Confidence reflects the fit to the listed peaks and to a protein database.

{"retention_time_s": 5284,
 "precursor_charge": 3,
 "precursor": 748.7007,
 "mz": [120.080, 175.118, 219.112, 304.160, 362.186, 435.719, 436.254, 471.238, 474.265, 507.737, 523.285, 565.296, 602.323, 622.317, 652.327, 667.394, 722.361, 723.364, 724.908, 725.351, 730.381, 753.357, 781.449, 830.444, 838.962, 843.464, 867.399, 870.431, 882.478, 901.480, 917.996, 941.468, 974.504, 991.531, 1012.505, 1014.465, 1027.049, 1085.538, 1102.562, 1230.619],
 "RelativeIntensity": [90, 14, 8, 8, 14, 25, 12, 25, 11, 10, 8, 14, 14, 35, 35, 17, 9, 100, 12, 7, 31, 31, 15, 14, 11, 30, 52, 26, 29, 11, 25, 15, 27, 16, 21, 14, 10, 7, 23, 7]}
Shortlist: {"[TMTpro]-MEGMNFQQMIQQAVER": "99%"}
Mods: a TMTpro tag on the N-terminus
Elemental formula: C88[13C]7H155N25[15N]2O29S3
Bonds covered: 14 of 15
Order not shown by the fragments: A13-V14
Peak annotations: {"175.12": "y1", "304.16": "y2", "474.27": "y4", "602.32": "y5", "730.38": "y6", "843.46": "y7", "974.50": "y8", "1102.56": "y9", "1230.62": "y10", "436.25": "b1", "565.30": "b2", "622.32": "b3", "753.36": "b4", "867.40": "b5", "1014.47": "b6", "1085.54": "y9-NH3", "120.08": "immonium F"}

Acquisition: The protein sample was treated with trypsin for digestion. Source instrument: Orbitrap Fusion Lumos.